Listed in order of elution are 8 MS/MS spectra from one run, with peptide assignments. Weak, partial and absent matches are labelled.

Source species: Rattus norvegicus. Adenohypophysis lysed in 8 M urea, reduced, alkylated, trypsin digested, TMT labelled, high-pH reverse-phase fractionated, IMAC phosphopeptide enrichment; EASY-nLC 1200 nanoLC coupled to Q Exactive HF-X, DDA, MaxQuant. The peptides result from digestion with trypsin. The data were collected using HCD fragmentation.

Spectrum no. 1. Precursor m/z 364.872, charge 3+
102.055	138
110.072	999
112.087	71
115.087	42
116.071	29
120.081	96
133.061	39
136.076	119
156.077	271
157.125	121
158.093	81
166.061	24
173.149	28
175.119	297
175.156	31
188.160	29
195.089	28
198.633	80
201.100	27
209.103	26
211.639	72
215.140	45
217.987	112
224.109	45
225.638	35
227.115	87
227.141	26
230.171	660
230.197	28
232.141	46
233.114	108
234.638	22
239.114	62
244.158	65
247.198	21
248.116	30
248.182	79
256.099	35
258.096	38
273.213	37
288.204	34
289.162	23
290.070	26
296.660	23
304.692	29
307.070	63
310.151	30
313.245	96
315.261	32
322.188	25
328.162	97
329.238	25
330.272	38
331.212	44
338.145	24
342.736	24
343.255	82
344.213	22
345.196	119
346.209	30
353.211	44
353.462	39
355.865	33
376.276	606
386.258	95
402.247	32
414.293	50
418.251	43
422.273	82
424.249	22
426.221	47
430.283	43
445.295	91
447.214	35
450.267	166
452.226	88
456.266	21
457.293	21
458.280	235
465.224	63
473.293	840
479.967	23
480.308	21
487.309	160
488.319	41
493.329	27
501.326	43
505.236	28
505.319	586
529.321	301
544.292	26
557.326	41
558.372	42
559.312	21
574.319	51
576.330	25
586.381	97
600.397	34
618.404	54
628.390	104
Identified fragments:
H immonium	110.072
y1	156.077
y2-H2O	209.103
y4-H2O++	224.109
y2	227.115
tag ion	230.171
y4++	233.114
y3-H2O	310.151
y3	328.162
b1	345.196
a2	430.283
y4-H2O	447.214
b2	458.280
y4	465.224
a3	501.326
b3	529.321
a4	600.397
b4	628.390
Candidates, best first: {"[+229.1629]-DLAVHTAH": "99%"}
Measured neutral mass: 1091.594 Da | Specificity: one end was not made by the enzyme

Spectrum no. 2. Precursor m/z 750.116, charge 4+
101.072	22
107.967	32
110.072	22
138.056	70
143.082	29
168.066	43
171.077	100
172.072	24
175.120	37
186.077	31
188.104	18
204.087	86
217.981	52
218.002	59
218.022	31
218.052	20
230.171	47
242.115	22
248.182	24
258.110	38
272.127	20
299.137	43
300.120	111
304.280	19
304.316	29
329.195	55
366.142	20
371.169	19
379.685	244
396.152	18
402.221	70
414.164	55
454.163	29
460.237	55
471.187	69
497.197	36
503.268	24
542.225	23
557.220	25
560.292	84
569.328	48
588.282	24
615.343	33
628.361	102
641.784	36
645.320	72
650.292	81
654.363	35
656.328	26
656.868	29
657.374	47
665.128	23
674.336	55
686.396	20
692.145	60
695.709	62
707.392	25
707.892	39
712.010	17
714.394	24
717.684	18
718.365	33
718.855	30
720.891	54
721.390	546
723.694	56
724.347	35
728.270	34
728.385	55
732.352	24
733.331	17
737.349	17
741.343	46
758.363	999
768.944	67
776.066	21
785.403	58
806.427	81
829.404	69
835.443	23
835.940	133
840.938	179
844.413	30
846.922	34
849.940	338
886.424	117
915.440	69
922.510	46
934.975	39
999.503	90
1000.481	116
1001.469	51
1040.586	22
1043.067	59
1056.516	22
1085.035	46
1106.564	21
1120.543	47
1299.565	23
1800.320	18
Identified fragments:
Q immonium	101.072
int GP[+15.9949]-CO	143.082
int GP[+15.9949]	171.077
int NG	172.072
y1	175.120
tag ion	230.171
int AGP[+15.9949]	242.115
int P[+15.9949]GS	258.110
int P[+15.9949]GQ	299.137
int GEP[+15.9949]	300.120
y3	329.195
y7-NH3++	371.169
y7++	379.685
b2	402.221
int P[+15.9949]GEN	414.164
y4	460.237
int P[+15.9949]GENG	471.187
b3	503.268
int P[+15.9949]GENGA	542.225
int P[+15.9949]GSP[+15.9949]GE	557.220
b4	560.292
b9++	628.361
y13-NH3++	641.784
y6	645.320
y13++	650.292
b10++	656.868
b11++	721.390
b6	728.385
y7-NH3	741.343
y7	758.363
b7	785.403
b13++	806.427
y8	829.404
b14-H2O++	840.938
b14++	849.940
y9	886.424
b16++	934.975
b17++	999.503
y10	1000.481
b18++	1056.516
b19++	1085.035
b20++	1120.543
y13	1299.565
Candidates, best first: {"[+229.1629]-GDTGPAGP[+15.9949]K[+229.1629]GEP[+15.9949]GSP[+15.9949]GENGAP[+15.9949]GQMGPR": "75%"}
Measured neutral mass: 2996.435 Da

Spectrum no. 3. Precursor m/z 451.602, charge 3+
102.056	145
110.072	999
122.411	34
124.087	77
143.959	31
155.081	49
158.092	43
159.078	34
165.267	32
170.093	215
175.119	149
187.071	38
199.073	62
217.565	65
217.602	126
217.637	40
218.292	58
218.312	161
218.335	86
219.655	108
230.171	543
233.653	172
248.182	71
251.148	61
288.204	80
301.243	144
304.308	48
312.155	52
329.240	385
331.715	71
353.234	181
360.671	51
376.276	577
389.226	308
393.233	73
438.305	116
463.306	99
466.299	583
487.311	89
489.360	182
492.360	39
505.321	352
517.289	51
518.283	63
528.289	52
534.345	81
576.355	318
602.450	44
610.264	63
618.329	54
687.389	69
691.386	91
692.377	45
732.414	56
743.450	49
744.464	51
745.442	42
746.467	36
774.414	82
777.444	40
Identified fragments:
E immonium	102.056
H immonium	110.072
int DA-CO	159.078
int DA	187.071
int T[-18.0106]D	199.073
tag ion	230.171
b2++	233.653
a1	301.243
int LT[-18.0106]D	312.155
b1	329.240
b4++	331.715
y1	376.276
b5++	389.226
a2	438.305
b2	466.299
y2-H2O	487.311
y2	505.321
y3	576.355
y4	691.386
y5	774.414
b5	777.444
Candidates, best first: {"[+229.1629]-VHLT[-18.0106]DAEK[+229.1629]": "90%"}
Measured neutral mass: 1351.784 Da

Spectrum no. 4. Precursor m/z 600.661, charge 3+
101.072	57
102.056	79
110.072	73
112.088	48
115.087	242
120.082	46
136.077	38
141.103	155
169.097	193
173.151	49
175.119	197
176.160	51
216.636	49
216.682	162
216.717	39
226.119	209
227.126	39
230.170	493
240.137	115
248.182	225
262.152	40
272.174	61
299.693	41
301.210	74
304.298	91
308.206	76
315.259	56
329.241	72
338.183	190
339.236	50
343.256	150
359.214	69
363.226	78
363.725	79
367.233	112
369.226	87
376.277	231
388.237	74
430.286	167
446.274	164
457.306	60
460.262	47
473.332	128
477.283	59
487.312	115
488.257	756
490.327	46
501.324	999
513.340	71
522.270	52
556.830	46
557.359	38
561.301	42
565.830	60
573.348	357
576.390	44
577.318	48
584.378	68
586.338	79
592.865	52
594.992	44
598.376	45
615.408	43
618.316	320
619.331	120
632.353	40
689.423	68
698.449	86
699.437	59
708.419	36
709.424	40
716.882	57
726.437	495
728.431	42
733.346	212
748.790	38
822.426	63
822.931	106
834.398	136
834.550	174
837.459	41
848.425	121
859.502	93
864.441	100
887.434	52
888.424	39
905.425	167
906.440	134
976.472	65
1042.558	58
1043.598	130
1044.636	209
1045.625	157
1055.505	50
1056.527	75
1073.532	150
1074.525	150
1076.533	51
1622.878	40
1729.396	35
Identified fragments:
Q immonium	101.072
R-NH3 immonium	112.088
y1	175.119
tag ion	230.170
int PAA	240.137
y2	262.152
b1	329.241
b2	430.286
y4	446.274
a3	473.332
b3	501.324
y5	561.301
b4	598.376
y6	618.316
b5-H2O	708.419
b5-H2O M+1	709.424
b5	726.437
y7	733.346
y8	834.398
y9-H2O	887.434
y9	905.425
y10	976.472
y11-H2O	1055.505
y11	1073.532
Candidates, best first: {"[+229.1629]-VTAPQPAATN[+0.9840]GDLASR via the M+1 peak": "90%"}
Measured neutral mass: 1798.961 Da (M+1 peak)

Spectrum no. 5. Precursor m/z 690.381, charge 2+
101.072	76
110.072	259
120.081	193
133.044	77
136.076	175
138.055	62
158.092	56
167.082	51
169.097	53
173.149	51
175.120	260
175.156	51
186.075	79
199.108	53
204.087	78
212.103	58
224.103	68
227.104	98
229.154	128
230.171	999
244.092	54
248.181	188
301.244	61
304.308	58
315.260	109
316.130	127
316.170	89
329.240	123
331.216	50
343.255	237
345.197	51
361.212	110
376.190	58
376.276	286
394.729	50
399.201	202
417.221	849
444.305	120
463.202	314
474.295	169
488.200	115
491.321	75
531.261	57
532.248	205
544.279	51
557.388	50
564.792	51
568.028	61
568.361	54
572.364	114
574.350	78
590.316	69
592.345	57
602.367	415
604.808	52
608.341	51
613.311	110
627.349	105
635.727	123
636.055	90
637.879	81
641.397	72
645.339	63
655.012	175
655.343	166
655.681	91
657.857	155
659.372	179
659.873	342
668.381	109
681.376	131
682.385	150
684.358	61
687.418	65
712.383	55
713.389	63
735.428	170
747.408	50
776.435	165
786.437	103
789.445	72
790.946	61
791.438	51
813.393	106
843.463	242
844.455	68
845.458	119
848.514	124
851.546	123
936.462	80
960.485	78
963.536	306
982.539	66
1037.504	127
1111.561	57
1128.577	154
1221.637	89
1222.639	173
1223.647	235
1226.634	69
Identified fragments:
Q immonium	101.072
Y immonium	136.076
y1-NH3	158.092
y1	175.120
tag ion	230.171
a1	315.260
b1	343.255
y4	417.221
b2	444.305
y5	532.248
b3	572.364
y6	645.339
prec-H2O++	681.376
b4	735.428
b5	848.514
y8	936.462
b6	963.536
y9	1037.504
Candidates, best first: {"[+229.1629]-LTQYIDGQGR": "99%"}
Measured neutral mass: 1378.747 Da

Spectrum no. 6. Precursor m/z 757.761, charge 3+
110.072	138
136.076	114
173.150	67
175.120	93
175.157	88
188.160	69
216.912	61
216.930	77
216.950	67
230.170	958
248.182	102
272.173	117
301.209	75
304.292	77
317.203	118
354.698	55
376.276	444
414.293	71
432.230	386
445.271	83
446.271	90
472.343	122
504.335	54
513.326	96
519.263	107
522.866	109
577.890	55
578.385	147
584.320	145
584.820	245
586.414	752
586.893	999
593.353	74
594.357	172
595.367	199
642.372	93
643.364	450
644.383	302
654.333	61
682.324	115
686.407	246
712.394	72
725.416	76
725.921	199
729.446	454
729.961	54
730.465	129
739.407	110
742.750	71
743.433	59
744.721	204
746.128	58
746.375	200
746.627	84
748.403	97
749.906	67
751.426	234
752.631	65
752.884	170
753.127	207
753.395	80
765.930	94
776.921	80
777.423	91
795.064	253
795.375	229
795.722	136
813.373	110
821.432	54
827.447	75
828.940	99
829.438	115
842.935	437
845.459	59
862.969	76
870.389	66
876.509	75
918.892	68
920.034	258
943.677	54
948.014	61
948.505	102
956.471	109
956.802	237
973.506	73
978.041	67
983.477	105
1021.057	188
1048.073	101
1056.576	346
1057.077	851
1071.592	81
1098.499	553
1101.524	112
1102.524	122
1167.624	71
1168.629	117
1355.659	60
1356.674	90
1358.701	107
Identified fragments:
Y immonium	136.076
tag ion	230.170
b1	317.203
y1	376.276
b2	432.230
y4++	472.343
b3	519.263
y5++	522.866
y6-H2O++	577.890
y6-NH3++	578.385
y3	586.414
y6++	586.893
a4	654.333
b4	682.324
y9++	729.446
prec-H2O+++	751.426
b5	813.373
b11++	842.935
b6	870.389
y11++	876.509
y12++	920.034
y4	943.677
b13++	948.014
b7	983.477
b8	1098.499
Candidates, best first: {"[+229.1629]-SDSYMGLDQTK[+229.1629]PLK[+229.1629] via the M+1 peak": "99%"}
Measured neutral mass: 2270.261 Da (M+1 peak)

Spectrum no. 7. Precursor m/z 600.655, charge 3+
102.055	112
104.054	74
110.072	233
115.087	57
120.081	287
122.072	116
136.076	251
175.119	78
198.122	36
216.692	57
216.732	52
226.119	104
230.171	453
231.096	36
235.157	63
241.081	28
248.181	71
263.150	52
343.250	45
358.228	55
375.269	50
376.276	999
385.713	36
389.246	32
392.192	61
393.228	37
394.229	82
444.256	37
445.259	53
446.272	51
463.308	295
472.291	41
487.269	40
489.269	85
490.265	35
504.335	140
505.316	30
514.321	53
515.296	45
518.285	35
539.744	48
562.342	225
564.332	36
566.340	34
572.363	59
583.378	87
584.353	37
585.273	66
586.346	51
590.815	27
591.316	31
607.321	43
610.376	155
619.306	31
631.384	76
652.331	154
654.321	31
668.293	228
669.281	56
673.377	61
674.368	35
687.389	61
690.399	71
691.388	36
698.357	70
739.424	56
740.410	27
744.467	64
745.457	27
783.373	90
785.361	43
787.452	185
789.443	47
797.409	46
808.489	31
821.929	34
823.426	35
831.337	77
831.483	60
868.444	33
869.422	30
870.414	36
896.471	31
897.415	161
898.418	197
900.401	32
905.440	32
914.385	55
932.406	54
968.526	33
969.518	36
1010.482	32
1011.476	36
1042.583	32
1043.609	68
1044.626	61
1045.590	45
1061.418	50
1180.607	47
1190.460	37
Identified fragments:
E immonium	102.055
M immonium	104.054
Y immonium	136.076
tag ion	230.171
b1	358.228
y1	376.276
y5-NH3++	385.713
y5++	394.229
b2	489.269
y2	505.316
y3	562.342
b3	652.331
y4-NH3	673.377
y4	690.399
b4	783.373
y5	787.452
a5	869.422
b5	897.415
b5 M+1	898.418
Candidates, best first: {"[+229.1629]-QMYMNLPQGEK[+229.1629] via the M+3 peak": "90%"}
Measured neutral mass: 1798.943 Da (M+3 peak)

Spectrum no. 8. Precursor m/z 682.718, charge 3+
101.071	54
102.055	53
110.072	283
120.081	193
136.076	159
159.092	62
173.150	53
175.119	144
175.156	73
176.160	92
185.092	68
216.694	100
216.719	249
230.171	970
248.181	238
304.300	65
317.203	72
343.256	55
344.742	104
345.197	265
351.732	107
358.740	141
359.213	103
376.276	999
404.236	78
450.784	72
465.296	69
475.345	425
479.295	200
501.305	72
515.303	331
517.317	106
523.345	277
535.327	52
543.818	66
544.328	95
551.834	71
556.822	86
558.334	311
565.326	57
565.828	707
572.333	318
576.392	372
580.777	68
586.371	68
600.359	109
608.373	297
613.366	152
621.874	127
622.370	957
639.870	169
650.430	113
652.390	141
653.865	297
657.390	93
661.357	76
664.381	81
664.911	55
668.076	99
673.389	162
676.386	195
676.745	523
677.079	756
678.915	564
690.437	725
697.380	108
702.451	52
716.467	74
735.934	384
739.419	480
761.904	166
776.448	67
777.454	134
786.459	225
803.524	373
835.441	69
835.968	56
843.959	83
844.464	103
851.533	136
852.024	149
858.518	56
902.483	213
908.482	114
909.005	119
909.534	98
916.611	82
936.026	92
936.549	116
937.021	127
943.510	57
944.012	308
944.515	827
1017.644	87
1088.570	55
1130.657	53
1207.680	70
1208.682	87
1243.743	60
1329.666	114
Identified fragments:
E immonium	102.055
F immonium	120.081
Y immonium	136.076
W immonium	159.092
tag ion	230.171
b2++	358.740
b1	359.213
y1	376.276
b5++	479.295
y2	523.345
b6++	572.333
y3	652.390
b7++	653.865
prec-H2O+++	676.386
b8++	697.380
b2	716.467
y4	739.419
b9++	761.904
b10++	835.441
y10++	843.959
y10++ M+1	844.464
y5	902.483
y6	1088.570
y9	1329.666
Candidates, best first: {"[+229.1629]-EK[+229.1629]PGSWYSEFK[+229.1629] via the M+1 peak": "99%"}
Measured neutral mass: 2045.132 Da (M+1 peak)